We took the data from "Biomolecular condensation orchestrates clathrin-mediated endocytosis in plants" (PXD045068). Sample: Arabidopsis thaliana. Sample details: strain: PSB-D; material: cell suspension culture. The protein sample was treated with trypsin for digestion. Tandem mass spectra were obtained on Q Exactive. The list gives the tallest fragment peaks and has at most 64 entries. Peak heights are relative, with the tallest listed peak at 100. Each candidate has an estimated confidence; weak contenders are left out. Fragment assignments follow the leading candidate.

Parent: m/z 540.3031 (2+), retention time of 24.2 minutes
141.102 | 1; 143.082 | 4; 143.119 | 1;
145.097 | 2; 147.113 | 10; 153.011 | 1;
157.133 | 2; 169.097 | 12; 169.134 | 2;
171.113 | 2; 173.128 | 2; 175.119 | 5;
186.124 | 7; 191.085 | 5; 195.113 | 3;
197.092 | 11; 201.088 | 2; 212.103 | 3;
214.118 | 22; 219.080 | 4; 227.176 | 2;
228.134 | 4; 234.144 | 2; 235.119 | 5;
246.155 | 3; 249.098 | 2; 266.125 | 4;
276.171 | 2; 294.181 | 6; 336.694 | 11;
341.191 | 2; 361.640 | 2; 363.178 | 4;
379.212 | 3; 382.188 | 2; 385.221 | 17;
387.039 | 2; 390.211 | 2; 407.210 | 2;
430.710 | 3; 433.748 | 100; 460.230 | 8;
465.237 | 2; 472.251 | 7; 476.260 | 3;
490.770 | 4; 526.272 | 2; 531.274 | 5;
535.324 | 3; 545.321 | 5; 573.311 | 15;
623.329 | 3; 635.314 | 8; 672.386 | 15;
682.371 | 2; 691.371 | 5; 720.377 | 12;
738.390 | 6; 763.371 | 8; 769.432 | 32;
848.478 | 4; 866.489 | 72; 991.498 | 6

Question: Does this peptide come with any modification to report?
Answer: No, none to report.

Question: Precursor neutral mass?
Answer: Computed: 1078.592 Da. Method: (m/z − 1.00728) × 2.

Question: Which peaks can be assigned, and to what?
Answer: 147.11 y1 +K; 294.18 y2 +F; 535.32 y4 +QI; 672.39 y5 +H; 336.69 y5²⁺; 769.43 y6 +P; 385.22 y6²⁺; 866.49 y7 +P; 433.75 y7²⁺; 490.77 y8²⁺ +N; 214.12 b2 +VN; 276.17 y2-H2O; 197.09 b2-NH3; 390.21 b4-H2O; 186.12 a2; 195.11 int PP; 212.10 int NP; 235.12 int PH; 266.13 int HQ; 363.18 int PHQ; 379.21 int HQI; 460.23 int PPHQ; 476.26 int PHQI; 573.31 int PPHQI; 623.33 int PHQIF

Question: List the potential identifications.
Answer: VNPPHQIFK
Chance of being right: 99%
Alternative assignments: none found

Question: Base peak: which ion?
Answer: The peak at m/z 433.748 belongs to y7²⁺, i.e. the last 7 residues (PPHQIFK), charge 2+.